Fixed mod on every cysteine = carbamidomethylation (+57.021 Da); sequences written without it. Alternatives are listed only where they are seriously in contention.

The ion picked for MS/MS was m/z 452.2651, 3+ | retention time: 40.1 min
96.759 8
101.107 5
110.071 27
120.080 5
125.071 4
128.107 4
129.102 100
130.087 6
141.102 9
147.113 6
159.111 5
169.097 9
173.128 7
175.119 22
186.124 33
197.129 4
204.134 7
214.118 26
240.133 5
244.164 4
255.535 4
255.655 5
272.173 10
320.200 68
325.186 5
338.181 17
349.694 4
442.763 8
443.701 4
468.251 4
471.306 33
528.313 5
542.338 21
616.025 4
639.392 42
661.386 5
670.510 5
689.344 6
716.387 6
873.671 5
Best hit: KVNVSSTPAAKPR
Probability: 99%
Close rivals: none
Mods: none | Chemical formula: C58H103N19O18 | Mass error: +0.5 ppm | Matched intensity: 55% | Bond coverage: 6 of 12 | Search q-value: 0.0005 | Protein match: Uncharacterized protein (TRIADDRAFT_56191, B3RXF6) | Neutral mass: 1353.773 Da | Stretches of unproven order: K1-S5, S6-T7, A10-K11
Ion assignments:
96.759 8 ?
101.107 5 a1
110.071 27 ?
120.080 5 ?
125.071 4 ?
128.107 4 ?
129.102 100 ?
130.087 6 ?
141.102 9 internal PA-CO
147.113 6 ?
159.111 5 ?
169.097 9 internal PA
173.128 7 ?
175.119 22 y1
186.124 33 internal VN-CO
197.129 4 ?
204.134 7 ?
214.118 26 internal VN
240.133 5 internal PAA
244.164 4 ?
255.535 4 ?
255.655 5 b5-H2O^2
272.173 10 y2
320.200 68 y6^2
325.186 5 b3-NH3
338.181 17 ?
349.694 4 b7-H2O^2
442.763 8 ?
443.701 4 ?
468.251 4 ?
471.306 33 y4
528.313 5 b5
542.338 21 y5
616.025 4 ?
639.392 42 y6
661.386 5 ?
670.510 5 ?
689.344 6 ?
716.387 6 b7
873.671 5 ?

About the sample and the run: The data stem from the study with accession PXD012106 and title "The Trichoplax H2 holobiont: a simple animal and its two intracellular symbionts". Material from Trichoplax sp. H2 was analysed. Experimental condition: material: whole animals. Cleaved with trypsin. The peptide ions were fragmented by HCD; the mass spectrometer was Q Exactive.